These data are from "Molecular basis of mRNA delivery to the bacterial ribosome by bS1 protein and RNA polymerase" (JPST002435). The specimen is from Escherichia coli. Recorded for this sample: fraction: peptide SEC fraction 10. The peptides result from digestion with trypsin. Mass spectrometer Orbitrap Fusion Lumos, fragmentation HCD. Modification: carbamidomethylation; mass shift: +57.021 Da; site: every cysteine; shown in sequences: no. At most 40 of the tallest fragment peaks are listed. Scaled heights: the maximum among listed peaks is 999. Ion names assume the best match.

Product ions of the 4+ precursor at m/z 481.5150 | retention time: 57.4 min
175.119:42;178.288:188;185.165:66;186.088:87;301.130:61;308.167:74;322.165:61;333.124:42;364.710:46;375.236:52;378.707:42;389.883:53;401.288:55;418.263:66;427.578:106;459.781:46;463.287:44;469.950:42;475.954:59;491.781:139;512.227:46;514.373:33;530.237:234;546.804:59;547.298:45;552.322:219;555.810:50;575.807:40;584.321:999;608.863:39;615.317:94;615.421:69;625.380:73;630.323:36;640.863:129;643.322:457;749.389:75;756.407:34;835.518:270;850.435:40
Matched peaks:
| m/z | ion |
|---|---|
| 175.119 | y1 |
| 375.236 | y3 |
| 625.380 | y5 |
| 835.518 | y7 |
| 418.263 | y7^2 |
| 491.781 | y8^2 |
| 555.810 | y9^2 |
| 584.321 | y10^2 |
| 389.883 | y10^3 |
| 640.863 | y11^2 |
| 427.578 | y11^3 |
| 301.130 | b2 |
| 530.237 | b4 |
| 643.322 | b5 |
| 322.165 | b5^2 |
| 756.407 | b6 |
| 378.707 | b6^2 |
| 459.781 | y8-CH4SO^2 |
| 546.804 | y9-H2O^2 |
| 547.298 | y9-NH3^2 |
| 552.322 | y10-CH4SO^2 |
| 575.807 | y10-NH3^2 |
| 608.863 | y11-CH4SO^2 |
| 512.227 | b4-H2O |
| 186.088 | int(GQ) |
| 333.124 | int(GQM[Oxidation]) |
Candidate sequences:
1) YHTQLLGQM[Oxidation]PLHISLR: high
Elemental formula: C86H139N25O23S; Calculated monoisotopic mass: 1922.0196 Da; Explained intensity: 79%; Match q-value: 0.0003; Protein match: Iron-sulfur cluster carrier protein (mrp, P0AF08); Protein positions: 305-320; Observed mass: 1922.031 Da; Residues the ladder does not order: Y1-H2, T3-Q4, P10-L11, H12-I13, S14-L15